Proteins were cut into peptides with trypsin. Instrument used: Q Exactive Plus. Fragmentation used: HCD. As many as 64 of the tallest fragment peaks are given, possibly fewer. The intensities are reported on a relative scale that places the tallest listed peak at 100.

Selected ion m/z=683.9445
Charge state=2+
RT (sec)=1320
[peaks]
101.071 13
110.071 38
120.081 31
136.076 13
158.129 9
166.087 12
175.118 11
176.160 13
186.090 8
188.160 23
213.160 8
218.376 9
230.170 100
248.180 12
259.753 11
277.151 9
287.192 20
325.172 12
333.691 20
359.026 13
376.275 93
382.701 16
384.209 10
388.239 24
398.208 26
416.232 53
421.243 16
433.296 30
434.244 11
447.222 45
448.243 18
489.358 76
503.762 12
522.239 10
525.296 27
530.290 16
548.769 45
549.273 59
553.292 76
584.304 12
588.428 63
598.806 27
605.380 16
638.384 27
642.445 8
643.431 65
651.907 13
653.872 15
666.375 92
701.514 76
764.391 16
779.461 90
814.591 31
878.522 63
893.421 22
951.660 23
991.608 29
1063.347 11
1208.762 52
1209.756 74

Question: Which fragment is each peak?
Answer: 376.275 y_1, 489.358 y_2, 588.428 y_3, 701.514 y_4, 814.591 y_5, 951.660 y_6, 287.192 b_1, 416.232 b_2, 553.292 b_3, 666.375 b_4, 333.691 b_4^2, 779.461 b_5, 878.522 b_6, 991.608 b_7, 388.239 a_2, 525.296 a_3, 638.384 a_4, 213.160 LV internal, 110.071 immonium H, 230.170 whole tag

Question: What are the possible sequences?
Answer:
1) [TMT6plex]-GEHLLVLK[TMT6plex], 99%